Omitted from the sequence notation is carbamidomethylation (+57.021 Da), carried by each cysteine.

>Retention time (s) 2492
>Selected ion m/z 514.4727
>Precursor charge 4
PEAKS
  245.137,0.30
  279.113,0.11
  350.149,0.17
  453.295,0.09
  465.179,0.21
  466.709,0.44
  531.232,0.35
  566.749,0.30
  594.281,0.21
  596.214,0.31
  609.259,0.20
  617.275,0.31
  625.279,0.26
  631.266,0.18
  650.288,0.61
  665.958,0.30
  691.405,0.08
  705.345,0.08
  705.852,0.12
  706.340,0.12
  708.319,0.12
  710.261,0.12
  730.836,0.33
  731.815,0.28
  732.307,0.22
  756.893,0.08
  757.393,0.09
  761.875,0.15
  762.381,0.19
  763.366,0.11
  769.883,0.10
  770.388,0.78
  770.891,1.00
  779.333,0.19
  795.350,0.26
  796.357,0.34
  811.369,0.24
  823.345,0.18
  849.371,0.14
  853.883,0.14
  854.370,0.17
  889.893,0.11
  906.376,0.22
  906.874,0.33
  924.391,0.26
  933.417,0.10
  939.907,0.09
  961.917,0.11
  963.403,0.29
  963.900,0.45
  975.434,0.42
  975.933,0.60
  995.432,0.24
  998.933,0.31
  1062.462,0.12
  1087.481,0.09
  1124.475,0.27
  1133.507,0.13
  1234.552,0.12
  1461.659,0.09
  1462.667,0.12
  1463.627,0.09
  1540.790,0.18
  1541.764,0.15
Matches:
* CTADMNITAEHSNHPDNK (99%)
Modifications: only the fixed ones | Calculated monoisotopic mass: 2053.8582 Da | Explained intensity: 49% | Bonds covered: 15 of 17 | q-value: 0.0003 | Protein's organism: Mus musculus | Precursor neutral mass: 2053.862 Da | Stretches of unproven order: H14-D16
Marked peaks:
811.369,y7
245.137,z2
594.281,z5
708.319,z6
795.350,z7
466.709,z8 2+
531.232,z9 2+
566.749,z10 2+
617.275,z11 2+
730.836,z13 2+
796.357,z14 2+
939.907,z17 2+
279.113,c2
350.149,c3
465.179,c4
596.214,c5
710.261,c6
823.345,c7
924.391,c8
995.432,c9
1124.475,c10
631.266,c11 2+
731.815,c13 2+
906.376,c16 2+
963.403,c17 2+
933.417,z8+H
1062.462,z9+H
1234.552,z11+H
906.874,c16 2+ isotope
963.900,c17 2+ isotope

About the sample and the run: Sample source (organism): Mus musculus. Sample details: run type: fraction series; strain: C57BL/6; material: cerebellum; extract: synaptosome fraction; treatment: DSSO cross-linking; fraction: SCX fraction 18. The digesting enzyme was trypsin. Acquired on LTQ Orbitrap Elite with ETD.